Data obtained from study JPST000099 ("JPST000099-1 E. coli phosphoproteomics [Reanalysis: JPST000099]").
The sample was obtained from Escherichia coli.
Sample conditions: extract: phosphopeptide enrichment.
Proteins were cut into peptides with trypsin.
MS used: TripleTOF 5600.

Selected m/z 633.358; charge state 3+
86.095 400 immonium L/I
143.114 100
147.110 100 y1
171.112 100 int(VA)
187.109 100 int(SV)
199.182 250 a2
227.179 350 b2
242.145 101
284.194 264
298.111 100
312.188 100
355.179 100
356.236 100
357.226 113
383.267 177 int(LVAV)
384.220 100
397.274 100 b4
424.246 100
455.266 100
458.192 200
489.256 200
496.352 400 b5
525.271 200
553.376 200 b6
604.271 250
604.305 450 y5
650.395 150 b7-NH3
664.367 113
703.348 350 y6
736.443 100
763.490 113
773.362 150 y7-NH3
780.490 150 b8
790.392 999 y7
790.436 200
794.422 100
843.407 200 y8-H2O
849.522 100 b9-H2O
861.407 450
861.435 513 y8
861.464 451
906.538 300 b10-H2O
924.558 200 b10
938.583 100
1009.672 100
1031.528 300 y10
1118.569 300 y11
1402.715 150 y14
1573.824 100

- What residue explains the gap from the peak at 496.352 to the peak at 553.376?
  A gap of 57.024 fits glycine (G), residue mass 57.021.

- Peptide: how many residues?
  Length: 19 residues.

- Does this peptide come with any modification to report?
  No modifications to list.

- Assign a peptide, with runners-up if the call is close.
  ILVAVGNISGIASVDDQVK
Confidence in the match: 99%

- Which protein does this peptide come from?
  Potassium binding protein Kbp (kbp, P0ADE6), residues 70 to 88.

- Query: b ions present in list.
  b2, b4, b5, b6, b8 and b10.